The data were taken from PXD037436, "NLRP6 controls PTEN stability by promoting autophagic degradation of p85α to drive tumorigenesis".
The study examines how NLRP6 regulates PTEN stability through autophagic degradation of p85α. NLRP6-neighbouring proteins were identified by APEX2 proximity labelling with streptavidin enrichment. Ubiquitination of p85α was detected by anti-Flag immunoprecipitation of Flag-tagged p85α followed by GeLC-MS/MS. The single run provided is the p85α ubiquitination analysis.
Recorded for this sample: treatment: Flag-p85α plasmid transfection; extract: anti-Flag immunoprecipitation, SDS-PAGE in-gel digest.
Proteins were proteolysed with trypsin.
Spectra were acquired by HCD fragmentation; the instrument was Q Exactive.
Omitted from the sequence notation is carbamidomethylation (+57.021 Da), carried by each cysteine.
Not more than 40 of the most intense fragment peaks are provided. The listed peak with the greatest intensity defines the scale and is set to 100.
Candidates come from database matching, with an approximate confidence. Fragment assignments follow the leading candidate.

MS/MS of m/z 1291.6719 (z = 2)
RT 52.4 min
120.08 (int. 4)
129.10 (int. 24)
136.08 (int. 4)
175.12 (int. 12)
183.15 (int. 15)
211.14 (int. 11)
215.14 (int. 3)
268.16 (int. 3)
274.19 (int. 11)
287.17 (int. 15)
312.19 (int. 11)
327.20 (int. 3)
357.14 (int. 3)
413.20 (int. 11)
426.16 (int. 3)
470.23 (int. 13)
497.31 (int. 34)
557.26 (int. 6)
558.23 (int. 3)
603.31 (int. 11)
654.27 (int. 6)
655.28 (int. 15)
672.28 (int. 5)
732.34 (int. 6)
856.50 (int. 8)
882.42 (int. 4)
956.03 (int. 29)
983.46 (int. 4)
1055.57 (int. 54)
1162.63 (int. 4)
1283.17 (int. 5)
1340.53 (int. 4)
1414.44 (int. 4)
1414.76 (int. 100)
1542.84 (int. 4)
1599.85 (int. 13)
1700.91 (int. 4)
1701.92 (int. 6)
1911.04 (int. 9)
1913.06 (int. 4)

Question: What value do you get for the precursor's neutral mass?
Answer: 2581.329 Da, the result of (m/z minus 1.00728) times 2.

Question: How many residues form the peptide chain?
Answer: Its length is 24 residues.

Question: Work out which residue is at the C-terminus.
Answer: It is arginine (R).

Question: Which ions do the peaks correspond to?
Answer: 175.12 -> y1+; 274.19 -> y2+; 603.31 -> y5+; 732.34 -> y6+; 1055.57 -> y9+; 1414.76 -> y12+; 1542.84 -> y13+; 1599.85 -> y14+; 1700.91 -> y15+; 1911.04 -> y17+; 956.03 -> y17++; 357.14 -> b4+; 470.23 -> b5+; 557.26 -> b6+; 672.28 -> b7+; 882.42 -> b9+; 983.46 -> b10+; 654.27 -> b7-H2O+; 1283.17 -> precursor-NH3++; 183.15 -> internal-PL-CO; 211.14 -> internal-PL; 215.14 -> internal-IT; 268.16 -> internal-GPL; 287.17 -> internal-TGK; 312.19 -> internal-PIT; 413.20 -> internal-PLSD; 497.31 -> internal-PITGK; 136.08 -> imm(Y); 1701.92 -> y15+ isotope

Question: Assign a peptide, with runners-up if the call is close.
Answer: DSGPLSDPITGKPYVPLLEAEEVR (confidence 0.99)